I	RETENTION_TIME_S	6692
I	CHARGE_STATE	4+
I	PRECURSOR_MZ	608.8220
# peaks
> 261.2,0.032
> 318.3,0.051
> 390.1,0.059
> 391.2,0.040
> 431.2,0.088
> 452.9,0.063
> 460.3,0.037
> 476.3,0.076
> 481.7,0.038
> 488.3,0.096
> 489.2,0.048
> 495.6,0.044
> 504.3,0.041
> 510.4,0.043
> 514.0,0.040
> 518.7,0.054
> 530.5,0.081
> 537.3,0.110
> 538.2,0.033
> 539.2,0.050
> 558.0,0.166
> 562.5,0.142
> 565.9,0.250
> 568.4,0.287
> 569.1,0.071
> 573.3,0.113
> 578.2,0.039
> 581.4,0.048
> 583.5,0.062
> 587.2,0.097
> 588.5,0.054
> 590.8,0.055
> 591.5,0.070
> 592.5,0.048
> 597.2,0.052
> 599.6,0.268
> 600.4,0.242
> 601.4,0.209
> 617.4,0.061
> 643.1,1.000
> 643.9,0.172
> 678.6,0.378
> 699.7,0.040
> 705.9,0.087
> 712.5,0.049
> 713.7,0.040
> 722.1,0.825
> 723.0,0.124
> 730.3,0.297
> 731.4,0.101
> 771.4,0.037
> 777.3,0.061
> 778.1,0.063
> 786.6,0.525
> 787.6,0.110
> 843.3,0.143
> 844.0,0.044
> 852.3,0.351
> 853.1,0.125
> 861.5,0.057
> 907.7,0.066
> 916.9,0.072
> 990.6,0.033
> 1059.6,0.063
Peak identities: [(558.0, "y_10++"), (643.1, "y_12++ +GL"), (678.6, "y_13++ +A"), (722.1, "y_14++ +S"), (786.6, "y_15++ +E"), (852.3, "y_16++ +M"), (568.4, "y_16+++"), (705.9, "y_20+++"), (318.3, "b_3 +M[Oxidation]GI"), (431.2, "b_4 +L"), (488.3, "b_5 +G"), (730.3, "b_7 +IE"), (861.5, "b_8 +M"), (990.6, "b_9 +E"), (1059.6, "b_10-H2O"), (565.9, "b_11-H2O++"), (573.3, "a_6"), (843.3, "b_8-H2O or y_16-H2O++"), (731.4, "b_7 M+1")]
Sequence: M[Oxidation]GILGIEMESAGLYLNAIHAGKK (prob. 99%)
Formula: C107H178N28O32S2; Share of listed intensity explained: 59%; Residues the ladder does not order: M1-I3, I6-E7, G12-L13, Y14-K23

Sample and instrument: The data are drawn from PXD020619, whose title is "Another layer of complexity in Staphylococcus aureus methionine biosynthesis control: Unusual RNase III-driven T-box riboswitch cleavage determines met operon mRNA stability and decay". The origin of the sample is Staphylococcus aureus subsp. aureus str. Newman. Recorded for this sample: strain: Newman; material: cells; medium: chemically defined medium without methionine; treatment: methionine addition after methionine deprivation; dose: 10 mM methionine; time: 60 min after methionine addition; method: Orbitrap Elite, label-free. The digesting enzyme was trypsin. Fragment ions were generated by CID. MS2 resolution: low (0.5 m/z tolerance).